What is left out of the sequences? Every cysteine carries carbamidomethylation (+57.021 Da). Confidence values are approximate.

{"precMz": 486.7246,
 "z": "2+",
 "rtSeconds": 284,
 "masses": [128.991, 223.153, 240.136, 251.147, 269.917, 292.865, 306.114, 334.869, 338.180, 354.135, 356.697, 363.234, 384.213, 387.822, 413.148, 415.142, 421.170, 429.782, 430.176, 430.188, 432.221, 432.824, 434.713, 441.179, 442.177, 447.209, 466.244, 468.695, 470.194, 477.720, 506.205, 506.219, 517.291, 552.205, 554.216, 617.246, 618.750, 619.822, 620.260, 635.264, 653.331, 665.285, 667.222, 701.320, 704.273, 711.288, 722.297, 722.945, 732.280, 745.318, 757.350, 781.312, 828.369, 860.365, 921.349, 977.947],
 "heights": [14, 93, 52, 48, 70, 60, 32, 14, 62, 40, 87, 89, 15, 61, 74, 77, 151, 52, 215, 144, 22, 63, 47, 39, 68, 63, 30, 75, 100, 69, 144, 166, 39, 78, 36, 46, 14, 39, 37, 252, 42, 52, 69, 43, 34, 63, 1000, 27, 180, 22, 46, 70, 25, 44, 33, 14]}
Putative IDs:
1. LHSESEDR (prob. 98%)
Modifications: none; Formula: C38H61N13O17; Precursor mass error: +3.9 ppm; Explained intensity: 47%; Backbone bonds with an ion: 4 of 7; Species: Caulobacter vibrioides; Order not shown by the fragments: S5-R8
Fragment annotation:
506.219,y(4)
635.264,y(5)
722.297,y(6)
430.176,y(7)^2
251.147,b(2)
338.180,b(3)
617.246,y(5)-H2O
704.273,y(6)-H2O
421.170,y(7)-H2O^2
665.285,b(6)-H2O
223.153,a(2)
477.720,parent-H2O^2

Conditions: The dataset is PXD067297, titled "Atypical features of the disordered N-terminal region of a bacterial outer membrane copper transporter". Sample: Caulobacter vibrioides NA1000. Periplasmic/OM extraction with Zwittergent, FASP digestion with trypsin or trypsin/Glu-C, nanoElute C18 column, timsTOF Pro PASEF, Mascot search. Experimental condition: strain: NA1000; medium: PYE. Proteolysis: trypsin. The instrument used was timsTOF Pro.